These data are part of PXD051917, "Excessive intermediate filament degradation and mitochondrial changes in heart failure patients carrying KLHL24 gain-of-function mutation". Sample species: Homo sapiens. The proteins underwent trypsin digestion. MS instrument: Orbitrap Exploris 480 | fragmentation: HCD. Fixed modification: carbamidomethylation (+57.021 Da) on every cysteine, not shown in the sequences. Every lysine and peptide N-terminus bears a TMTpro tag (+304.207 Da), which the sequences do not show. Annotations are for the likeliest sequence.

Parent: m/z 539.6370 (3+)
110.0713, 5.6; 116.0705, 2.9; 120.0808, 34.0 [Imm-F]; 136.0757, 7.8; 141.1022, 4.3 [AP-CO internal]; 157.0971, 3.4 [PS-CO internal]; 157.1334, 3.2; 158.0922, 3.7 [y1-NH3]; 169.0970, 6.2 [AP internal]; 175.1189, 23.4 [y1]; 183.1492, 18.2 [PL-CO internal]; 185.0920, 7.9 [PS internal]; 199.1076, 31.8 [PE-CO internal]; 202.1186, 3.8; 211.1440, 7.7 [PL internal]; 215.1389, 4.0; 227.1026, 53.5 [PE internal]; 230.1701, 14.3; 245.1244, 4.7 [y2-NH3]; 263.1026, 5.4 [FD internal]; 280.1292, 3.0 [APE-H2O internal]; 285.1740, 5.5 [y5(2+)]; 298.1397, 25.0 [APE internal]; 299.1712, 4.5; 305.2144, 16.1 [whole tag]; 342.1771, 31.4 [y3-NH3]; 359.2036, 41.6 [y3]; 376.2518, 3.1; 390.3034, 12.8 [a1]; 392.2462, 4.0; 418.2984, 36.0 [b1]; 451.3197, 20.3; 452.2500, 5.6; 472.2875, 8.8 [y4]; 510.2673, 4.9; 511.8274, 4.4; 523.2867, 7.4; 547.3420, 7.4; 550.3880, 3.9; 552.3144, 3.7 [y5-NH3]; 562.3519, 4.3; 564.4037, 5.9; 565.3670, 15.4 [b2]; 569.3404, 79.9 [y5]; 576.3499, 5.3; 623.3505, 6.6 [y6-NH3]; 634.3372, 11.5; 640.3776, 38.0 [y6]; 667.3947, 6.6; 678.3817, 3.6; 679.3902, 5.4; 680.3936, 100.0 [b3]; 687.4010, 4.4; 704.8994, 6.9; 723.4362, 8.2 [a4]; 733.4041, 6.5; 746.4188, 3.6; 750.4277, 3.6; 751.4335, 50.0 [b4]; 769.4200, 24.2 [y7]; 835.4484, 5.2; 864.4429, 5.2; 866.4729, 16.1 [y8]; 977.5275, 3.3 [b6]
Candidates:
#1 LFDAPEAPLPSR - 0.99
PTMs: only the fixed ones
Elemental formula: C68[13C]7H118N16[15N]2O21
Calculated monoisotopic mass: 1615.8894 Da
Error: -0.2 ppm
Bonds covered: 10 of 11
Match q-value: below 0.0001
Order not shown by the fragments: P10-S11